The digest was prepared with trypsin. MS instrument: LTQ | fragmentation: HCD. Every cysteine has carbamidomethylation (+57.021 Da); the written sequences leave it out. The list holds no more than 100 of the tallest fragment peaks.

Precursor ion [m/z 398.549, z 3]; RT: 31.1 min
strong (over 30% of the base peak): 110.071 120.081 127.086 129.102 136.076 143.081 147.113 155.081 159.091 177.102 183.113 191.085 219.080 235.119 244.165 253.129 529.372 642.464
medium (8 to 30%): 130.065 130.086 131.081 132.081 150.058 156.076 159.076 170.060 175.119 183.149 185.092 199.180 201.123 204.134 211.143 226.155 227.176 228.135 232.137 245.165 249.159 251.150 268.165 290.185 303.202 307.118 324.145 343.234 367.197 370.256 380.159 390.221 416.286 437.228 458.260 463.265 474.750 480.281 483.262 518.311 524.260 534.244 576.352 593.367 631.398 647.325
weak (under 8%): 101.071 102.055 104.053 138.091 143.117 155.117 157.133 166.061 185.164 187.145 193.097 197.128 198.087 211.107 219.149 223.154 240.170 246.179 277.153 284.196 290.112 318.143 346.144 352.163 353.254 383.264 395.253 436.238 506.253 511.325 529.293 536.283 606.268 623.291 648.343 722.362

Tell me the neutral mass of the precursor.
Evaluating 3 × (m/z − 1.00728) gives 1192.625 Da.

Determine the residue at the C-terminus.
It is lysine (K).

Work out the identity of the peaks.
147.113 y1 +K, 244.165 y2 +P, 343.234 y3 +V, 458.260 y4 +D, 529.293 y5 +A, 390.221 y7^2+ +HL, 483.262 y8^2+ +W, 524.260 b9^2+, 129.102 y1-H2O, 130.086 y1-NH3, 226.155 y2-H2O, 474.750 y8-NH3^2+, 211.107 b2-H2O, 534.244 b4-H2O, 647.325 b5-H2O, 102.055 a1, 201.123 a2, 110.071 immonium H, 159.091 immonium W

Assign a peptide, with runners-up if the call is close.
EVWHLADVPK
How sure: 99%

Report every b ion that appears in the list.
b9.